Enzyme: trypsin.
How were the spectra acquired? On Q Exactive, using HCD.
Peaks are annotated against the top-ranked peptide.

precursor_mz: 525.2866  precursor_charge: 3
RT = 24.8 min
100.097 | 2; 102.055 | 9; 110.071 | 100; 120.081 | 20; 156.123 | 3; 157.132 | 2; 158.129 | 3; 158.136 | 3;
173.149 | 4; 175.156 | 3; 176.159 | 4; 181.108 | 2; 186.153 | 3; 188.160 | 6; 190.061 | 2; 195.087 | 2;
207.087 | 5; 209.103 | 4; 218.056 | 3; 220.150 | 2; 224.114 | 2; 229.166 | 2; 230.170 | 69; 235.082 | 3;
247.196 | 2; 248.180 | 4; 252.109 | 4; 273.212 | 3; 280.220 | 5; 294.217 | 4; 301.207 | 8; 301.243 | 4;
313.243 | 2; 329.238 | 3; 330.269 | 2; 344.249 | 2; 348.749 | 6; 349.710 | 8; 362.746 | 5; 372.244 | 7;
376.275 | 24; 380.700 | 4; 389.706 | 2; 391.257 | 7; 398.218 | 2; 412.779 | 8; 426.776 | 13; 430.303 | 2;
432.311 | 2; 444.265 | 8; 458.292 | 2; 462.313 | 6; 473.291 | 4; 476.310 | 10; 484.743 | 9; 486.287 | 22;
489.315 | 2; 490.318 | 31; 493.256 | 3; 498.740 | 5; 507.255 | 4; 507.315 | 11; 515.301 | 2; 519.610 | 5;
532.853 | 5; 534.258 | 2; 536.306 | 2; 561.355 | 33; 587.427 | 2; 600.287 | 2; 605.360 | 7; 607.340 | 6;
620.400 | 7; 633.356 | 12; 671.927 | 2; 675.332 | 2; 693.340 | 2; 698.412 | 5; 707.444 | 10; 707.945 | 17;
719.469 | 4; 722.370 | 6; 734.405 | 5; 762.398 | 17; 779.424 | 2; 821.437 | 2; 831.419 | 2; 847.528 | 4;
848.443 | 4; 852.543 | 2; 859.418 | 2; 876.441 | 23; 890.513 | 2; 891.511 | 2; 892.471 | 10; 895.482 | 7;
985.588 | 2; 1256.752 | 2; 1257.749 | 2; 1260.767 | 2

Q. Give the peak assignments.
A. y1 (376.275); y2 (490.318); y3 (561.355); y4 (698.412); y4^2+ (349.710); b1 (301.207); b2 (372.244); b3 (486.287); b4 (633.356); b5 (762.398); b6 (876.441); b7^2+ (507.255); y2-17 (473.291); y5-17^2+ (398.218); b6-17 (859.418); b7-17^2+ (498.740); b8-17^2+ (534.258); a1 (273.212); a2 (344.249); a3 (458.292); a4 (605.360); a5 (734.405); a6 (848.443); precursor-17^3+ (519.610); int(HA-28) (181.108); int(HA) (209.103); int(NH-28) (224.114); int(NH) (252.109); imm(E) (102.055); imm(H) (110.071); imm(F) (120.081); tag ion (230.170)

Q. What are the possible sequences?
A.
* [TMT6plex]-AANFENHANK[TMT6plex]: very high, 99%

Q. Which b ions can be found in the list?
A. b1, b2, b3, b4, b5, b6 and b7.

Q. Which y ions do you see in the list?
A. y1, y2, y3 and y4.